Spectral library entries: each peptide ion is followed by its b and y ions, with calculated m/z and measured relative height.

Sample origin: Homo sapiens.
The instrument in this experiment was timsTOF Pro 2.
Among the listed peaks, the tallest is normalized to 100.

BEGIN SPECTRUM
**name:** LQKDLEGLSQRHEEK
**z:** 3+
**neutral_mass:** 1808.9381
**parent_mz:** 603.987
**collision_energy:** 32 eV
#m/z	Int.	assignment
405.198	25	y3
485.272	54	b4
513.770	73	y8^2
542.257	22	y4
542.281	86	y9^2
606.802	61	y10^2
663.344	21	y11^2
698.358	59	y5
720.857	75	y12^2
767.902	54	b13^2
784.420	9	b7
784.905	100	y13^2
848.934	58	y14^2
913.449	11	y7
1083.554	21	y9
1212.597	11	y10
1440.708	10	y12
END SPECTRUM

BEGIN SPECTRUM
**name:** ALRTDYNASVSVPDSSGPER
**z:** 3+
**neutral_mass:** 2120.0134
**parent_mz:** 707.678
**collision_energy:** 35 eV
#m/z	Int.	assignment
304.162	20	y2
341.230	25	b3
417.709	20	b7^2
422.693	38	y8^2
442.277	10	b4
453.227	36	b8^2
458.236	20	y4
472.228	15	y9^2
496.743	60	b9^2
545.268	38	y5
546.278	5	b10^2
557.304	33	b5
589.794	30	b11^2
632.300	93	y6
701.334	16	y14^2
720.367	12	b6
745.368	4	b14^2
747.327	30	y7
834.410	22	b7
844.380	100	y8
905.448	10	b8
943.448	9	y9
992.480	35	b9
1025.495	12	y19^2
1030.480	46	y10
1091.548	16	b10
1129.548	12	y11
1178.580	18	b11
1216.580	22	y12
1277.648	4	b12
1287.618	10	y13
END SPECTRUM

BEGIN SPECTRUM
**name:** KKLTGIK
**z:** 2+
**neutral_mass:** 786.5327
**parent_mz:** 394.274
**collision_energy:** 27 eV
#m/z	Int.	assignment
260.197	53	y2
317.218	27	y3
418.266	100	y4
528.350	35	b5
531.350	29	y5
659.445	31	y6
END SPECTRUM

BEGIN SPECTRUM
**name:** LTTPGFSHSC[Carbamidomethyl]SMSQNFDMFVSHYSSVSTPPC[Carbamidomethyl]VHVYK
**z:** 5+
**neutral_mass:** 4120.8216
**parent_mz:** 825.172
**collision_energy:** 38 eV
#m/z	Int.	assignment
310.176	21	y2
409.245	53	y3
451.731	32	y7^2
470.261	58	b5
500.258	100	y8^2
546.303	24	y4
643.832	44	y11^2
697.297	29	b13^2
805.403	20	y6
812.395	8	y14^2
902.455	41	y7
949.396	10	b17^2
999.508	75	y8
1047.509	8	y18^2
1170.543	46	y20^2
1187.588	35	y10
1244.077	66	y21^2
1286.656	8	y11
1306.555	17	b12
1373.688	27	y12
1418.594	22	b25^2
1460.720	9	y13
1511.644	9	b27^2
1521.646	19	b14
END SPECTRUM

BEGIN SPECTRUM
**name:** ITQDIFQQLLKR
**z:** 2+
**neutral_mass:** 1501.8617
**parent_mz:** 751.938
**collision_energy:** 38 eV
#m/z	Int.	assignment
303.214	18	y2
343.198	20	b3
416.298	29	y3
458.225	82	b4
529.382	19	y4
571.309	16	b5
657.441	33	y5
718.377	16	b6
785.499	16	y6
846.436	15	b7
932.568	100	y7
974.494	25	b8
1045.652	4	y8
1087.578	23	b9
1160.679	23	y9
1288.737	38	y10
1328.757	24	b11
1389.785	24	y11
END SPECTRUM

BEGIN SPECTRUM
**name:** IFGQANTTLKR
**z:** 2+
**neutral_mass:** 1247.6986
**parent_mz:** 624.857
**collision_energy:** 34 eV
#m/z	Int.	assignment
261.160	64	b2
303.214	62	y2
416.298	58	y3
517.346	73	y4
618.393	61	y5
732.436	77	y6
803.473	100	y7
931.532	13	y8
988.553	81	y9
1135.622	38	y10
END SPECTRUM

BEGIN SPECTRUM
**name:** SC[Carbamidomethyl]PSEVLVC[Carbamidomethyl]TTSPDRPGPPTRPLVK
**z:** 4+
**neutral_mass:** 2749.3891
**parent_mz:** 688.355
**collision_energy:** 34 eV
#m/z	Int.	assignment
345.123	42	b3
454.290	32	y8^2
561.197	34	b5
609.378	34	y11^2
660.266	16	b6
715.417	53	y13^2
758.933	22	y14^2
773.350	27	b7
809.457	36	y15^2
810.520	15	y7
859.981	75	y16^2
939.996	100	y17^2
989.531	7	y18^2
1046.073	36	y19^2
1095.607	20	y20^2
1203.644	29	y22^2
END SPECTRUM

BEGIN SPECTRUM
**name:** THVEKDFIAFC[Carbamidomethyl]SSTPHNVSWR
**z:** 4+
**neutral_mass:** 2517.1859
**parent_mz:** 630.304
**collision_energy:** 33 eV
#m/z	Int.	assignment
239.114	62	b2
361.198	52	y2
399.704	48	y6^2
429.211	93	b7^2
448.230	37	y3
467.225	12	b4
547.299	56	y4
585.786	88	y10^2
594.806	38	b10^2
595.320	67	b5
661.342	100	y5
665.802	86	y11^2
710.347	14	b6
739.336	26	y12^2
798.401	72	y6
857.415	28	b7
895.453	40	y7
970.499	57	b8
996.501	28	y8
1041.536	15	b9
1083.533	70	y9
1140.547	15	y19^2
1170.565	17	y10
1330.596	26	y11
END SPECTRUM

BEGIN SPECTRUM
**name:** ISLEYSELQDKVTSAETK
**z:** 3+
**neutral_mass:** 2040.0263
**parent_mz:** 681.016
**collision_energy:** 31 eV
#m/z	Int.	assignment
248.160	49	y2
443.250	29	b4
535.272	13	y5
606.313	35	b5
610.330	68	y11^2
636.320	85	y6
693.345	45	b6
703.364	12	b12^2
718.367	100	y13^2
735.388	12	y7
799.899	24	y14^2
864.420	63	y15^2
920.962	61	y16^2
964.478	76	y17^2
978.510	12	y9
1106.569	60	y10
1178.558	24	b10
END SPECTRUM

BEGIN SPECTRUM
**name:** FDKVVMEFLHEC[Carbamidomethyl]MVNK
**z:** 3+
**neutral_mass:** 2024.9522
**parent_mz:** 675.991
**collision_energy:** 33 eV
#m/z	Int.	assignment
261.156	74	y2
360.224	32	y3
391.198	88	b3
459.202	36	y7^2
490.266	46	b4
515.744	46	y8^2
589.278	64	y9^2
589.334	64	b5
651.295	29	y5
653.800	30	y10^2
719.320	24	y11^2
720.375	35	b6
768.854	61	y12^2
780.338	27	y6
818.388	65	y13^2
833.875	80	b13^2
883.409	55	b14^2
917.397	100	y7
996.486	27	b8
1306.592	46	y10
END SPECTRUM

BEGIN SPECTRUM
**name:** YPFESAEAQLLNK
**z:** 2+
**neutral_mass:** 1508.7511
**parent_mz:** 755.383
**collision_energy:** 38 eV
#m/z	Int.	assignment
261.123	63	b2
261.156	56	y2
374.240	30	y3
408.192	10	b3
487.324	48	y4
537.234	100	b4
615.382	54	y5
624.266	36	b5
686.420	55	y6
815.462	24	y7
824.346	48	b7
886.499	69	y8
895.383	22	b8
973.531	66	y9
1023.442	32	b9
1102.574	12	y10
1136.526	10	b10
1249.610	74	b11
1249.642	26	y11
1346.695	31	y12
END SPECTRUM

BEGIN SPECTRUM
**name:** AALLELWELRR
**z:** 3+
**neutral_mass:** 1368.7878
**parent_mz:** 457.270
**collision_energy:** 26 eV
#m/z	Int.	assignment
369.250	26	b4
380.217	44	y5^2
436.759	54	y6^2
444.304	29	y3
501.280	55	y7^2
557.822	100	y8^2
573.347	24	y4
614.364	84	y9^2
649.883	31	y10^2
759.426	24	y5
872.510	5	y6
1001.553	6	y7
1114.637	12	y8
END SPECTRUM